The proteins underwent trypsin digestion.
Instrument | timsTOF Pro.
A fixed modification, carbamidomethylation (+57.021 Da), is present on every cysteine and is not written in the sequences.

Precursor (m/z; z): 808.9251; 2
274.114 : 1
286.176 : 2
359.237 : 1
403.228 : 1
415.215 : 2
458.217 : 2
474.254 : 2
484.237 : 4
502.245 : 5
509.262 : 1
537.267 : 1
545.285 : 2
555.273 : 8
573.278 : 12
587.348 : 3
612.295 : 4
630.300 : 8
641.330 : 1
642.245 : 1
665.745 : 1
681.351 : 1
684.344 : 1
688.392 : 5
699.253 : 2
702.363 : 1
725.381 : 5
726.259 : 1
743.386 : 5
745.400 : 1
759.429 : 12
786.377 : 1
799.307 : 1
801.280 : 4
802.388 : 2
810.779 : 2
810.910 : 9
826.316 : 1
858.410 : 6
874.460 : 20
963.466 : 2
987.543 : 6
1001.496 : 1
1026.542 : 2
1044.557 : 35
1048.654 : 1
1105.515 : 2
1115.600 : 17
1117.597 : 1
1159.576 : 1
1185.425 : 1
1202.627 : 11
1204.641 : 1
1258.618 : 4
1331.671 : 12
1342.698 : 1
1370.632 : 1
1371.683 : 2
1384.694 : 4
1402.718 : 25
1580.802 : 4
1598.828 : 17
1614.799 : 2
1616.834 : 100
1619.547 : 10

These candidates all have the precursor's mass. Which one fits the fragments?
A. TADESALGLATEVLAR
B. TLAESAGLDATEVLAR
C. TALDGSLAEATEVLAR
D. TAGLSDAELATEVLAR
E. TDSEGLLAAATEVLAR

Selected: B, TLAESAGLDATEVLAR.

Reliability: 99%
Peak labels:
b3 286.176
y3 359.237
b4 415.215
a5 474.254
b5-H2O 484.237
b5 502.245
a6 545.285
b6-H2O 555.273
b6 573.278
y5 587.348
b7-H2O 612.295
b7 630.300
y6 688.392
b8-H2O 725.381
b8 743.386
y7 759.429
b9 858.410
y8 874.460
y9 987.543
y10-H2O 1026.542
y10 1044.557
y11 1115.600
y12 1202.627
b13 1258.618
y13 1331.671
b14 1371.683
y14-H2O 1384.694
y14 1402.718
precursor 1616.834